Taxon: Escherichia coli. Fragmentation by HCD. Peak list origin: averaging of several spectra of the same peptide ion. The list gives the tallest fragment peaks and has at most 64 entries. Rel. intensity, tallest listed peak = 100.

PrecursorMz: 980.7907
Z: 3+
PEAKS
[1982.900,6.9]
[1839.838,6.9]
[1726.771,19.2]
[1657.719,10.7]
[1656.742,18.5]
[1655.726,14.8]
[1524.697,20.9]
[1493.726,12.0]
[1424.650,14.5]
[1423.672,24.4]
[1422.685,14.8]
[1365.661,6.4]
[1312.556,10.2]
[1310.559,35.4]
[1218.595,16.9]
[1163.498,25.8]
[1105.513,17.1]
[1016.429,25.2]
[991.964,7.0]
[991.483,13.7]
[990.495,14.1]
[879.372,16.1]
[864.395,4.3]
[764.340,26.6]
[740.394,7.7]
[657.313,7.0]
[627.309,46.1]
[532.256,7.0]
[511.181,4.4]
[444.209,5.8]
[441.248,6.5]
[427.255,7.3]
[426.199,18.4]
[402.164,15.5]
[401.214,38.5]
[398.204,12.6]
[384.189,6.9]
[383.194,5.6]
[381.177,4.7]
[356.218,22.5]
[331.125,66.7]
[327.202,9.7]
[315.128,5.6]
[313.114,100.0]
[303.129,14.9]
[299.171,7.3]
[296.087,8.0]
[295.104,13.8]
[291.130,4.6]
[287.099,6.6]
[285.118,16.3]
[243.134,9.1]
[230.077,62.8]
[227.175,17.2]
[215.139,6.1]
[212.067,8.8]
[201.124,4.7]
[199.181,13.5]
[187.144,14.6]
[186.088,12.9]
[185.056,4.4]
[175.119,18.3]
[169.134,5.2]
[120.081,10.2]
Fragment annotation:
  175.119 y1
  401.214 y3
  532.256 y4
  764.340 y6
  879.372 y7
  1016.429 y8
  1163.498 y9
  1310.559 y10
  1524.697 y12
  1655.726 y13
  1726.771 y14
  1839.838 y15
  991.483 y17^2+
  230.077 b2
  331.125 b3
  444.209 b4
  384.189 y3-NH3
  212.067 b2-H2O
  313.114 b3-H2O
  426.199 b4-H2O
  303.129 a3
  187.144 int. TI-CO
  201.124 int. IS
  215.139 int. TI
  243.134 int. Q[Deamidated]I
  327.202 int. AALA
  120.081 Imm-F
  1656.742 y13 M+1
  1657.719 y13 M+2
Call: DNTISEGQ[Deamidated]IAALAMTIFFHDMTMPER (high)
Modified residues: deamidation on Q8 | Cleavages seen: 16 of 25 | Order not fixed by the main ion series: D1-N2, S5-I9, T15-I16, M21-T22, P24-E25